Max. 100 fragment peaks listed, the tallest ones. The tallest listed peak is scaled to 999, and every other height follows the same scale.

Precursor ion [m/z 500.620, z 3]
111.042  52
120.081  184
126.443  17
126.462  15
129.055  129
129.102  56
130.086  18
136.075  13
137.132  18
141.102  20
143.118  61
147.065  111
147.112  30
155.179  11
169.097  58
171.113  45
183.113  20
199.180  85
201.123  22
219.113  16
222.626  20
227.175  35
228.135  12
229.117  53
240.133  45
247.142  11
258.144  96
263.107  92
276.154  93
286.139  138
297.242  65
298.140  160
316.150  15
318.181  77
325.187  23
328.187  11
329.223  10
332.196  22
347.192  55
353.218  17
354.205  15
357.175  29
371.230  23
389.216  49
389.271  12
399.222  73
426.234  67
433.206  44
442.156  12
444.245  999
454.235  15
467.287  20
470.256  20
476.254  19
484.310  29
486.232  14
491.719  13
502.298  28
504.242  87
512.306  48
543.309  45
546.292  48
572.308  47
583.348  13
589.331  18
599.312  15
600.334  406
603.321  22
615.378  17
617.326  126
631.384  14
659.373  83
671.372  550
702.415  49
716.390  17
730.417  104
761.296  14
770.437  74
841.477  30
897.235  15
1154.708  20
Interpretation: ILDGLFAVAGVPAEK (prob. 0.99)
Mods: none; Intensity explained: 76%; Backbone bonds with an ion: 12 of 14; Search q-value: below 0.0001; Stretches of unproven order: D3-G4
Peak labels: immonium F (120.081), y1-H2O+ (129.102), y1-NH3+ (130.086), internal PA-CO (141.102), internal GL-CO (143.118), y1+ (147.112), internal PA (169.097), internal GL (171.113), a2+ (199.180), internal LD-CO (201.123), internal FA (219.113), y4++ (222.626), b2+ (227.175), internal VAG (228.135), internal LD (229.117), y2-H2O+ (258.144), y2+ (276.154), internal LDG (286.139), internal PAE (298.140), internal GLF (318.181), internal AGVP (325.187), internal LFA (332.196), y3+ (347.192), a4+ (371.230), internal GLFA (389.216), b4+ (399.222), y4-H2O+ (426.234), internal DGLF (433.206), y4+ (444.245), a5+ (484.310), b5+ (512.306), y5+ (543.309), y6+ (600.334), a6+ (631.384), b6+ (659.373), y7+ (671.372), a7+ (702.415), b7+ (730.417), y8+ (770.437), y9+ (841.477)

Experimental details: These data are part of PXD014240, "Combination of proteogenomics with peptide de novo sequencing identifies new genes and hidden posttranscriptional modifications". Organism of origin: Sordaria macrospora. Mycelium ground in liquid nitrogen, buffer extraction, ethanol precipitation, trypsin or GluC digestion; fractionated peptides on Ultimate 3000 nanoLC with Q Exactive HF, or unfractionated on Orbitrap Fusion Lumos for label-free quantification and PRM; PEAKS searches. Conditions of this sample: strain: R19027 (wild type); genotype: wild type; genome: PRJNA391581; material: mycelium; time: 7 days; medium: BMM liquid medium; method: trypsin digestion, pH 8. The enzyme used for digestion was trypsin.